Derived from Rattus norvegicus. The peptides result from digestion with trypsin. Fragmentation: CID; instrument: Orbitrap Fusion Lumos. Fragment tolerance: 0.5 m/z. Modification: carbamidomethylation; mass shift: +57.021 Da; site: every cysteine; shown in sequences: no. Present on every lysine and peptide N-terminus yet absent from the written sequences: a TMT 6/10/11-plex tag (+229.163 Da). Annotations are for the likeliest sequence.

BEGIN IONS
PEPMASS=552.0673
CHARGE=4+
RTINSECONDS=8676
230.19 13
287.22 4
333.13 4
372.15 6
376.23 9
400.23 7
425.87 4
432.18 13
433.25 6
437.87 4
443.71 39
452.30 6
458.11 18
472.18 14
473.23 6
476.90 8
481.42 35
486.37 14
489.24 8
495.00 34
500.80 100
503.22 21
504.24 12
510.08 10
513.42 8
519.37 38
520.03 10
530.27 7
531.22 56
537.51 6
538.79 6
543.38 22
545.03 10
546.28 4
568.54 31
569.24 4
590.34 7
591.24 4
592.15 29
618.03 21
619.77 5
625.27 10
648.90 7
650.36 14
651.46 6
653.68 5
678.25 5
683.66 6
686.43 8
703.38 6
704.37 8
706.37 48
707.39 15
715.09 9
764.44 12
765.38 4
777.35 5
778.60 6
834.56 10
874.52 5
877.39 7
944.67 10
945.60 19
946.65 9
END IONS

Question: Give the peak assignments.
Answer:
333.13 → y3
432.18 → y4
503.22 → y5
650.36 → y6
764.44 → y7
877.39 → y8
618.03 → y9(2+)
686.43 → y10(2+)
458.11 → y10(3+)
715.09 → y11(2+)
500.80 → y12(3+)
706.37 → b4
777.35 → b5
834.56 → b6
443.71 → b8(3+)
481.42 → b9(3+)
778.60 → b10(2+)
519.37 → b10(3+)
568.54 → b11(3+)
592.15 → b12(3+)
625.27 → b13(3+)
486.37 → b7(2+) or y5-NH3
651.46 → y6+i
707.39 → b4+i
765.38 → y7+i

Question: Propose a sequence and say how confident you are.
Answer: {"TFLDAGHKLNFAVASR": 0.99}

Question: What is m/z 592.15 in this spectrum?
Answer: m/z 592.15 represents b12(3+), namely the first 12 residues (TFLDAGHKLNFA), charge 3+.

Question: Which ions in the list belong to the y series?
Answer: y3, y4, y5, y6, y7, y8, y9, y10, y11 and y12.

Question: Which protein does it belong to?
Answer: Protein disulfide-isomerase A3 (Pdia3, P11598), residues 289 to 304.

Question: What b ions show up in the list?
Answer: b4, b5, b6, b8, b9, b10, b11, b12 and b13.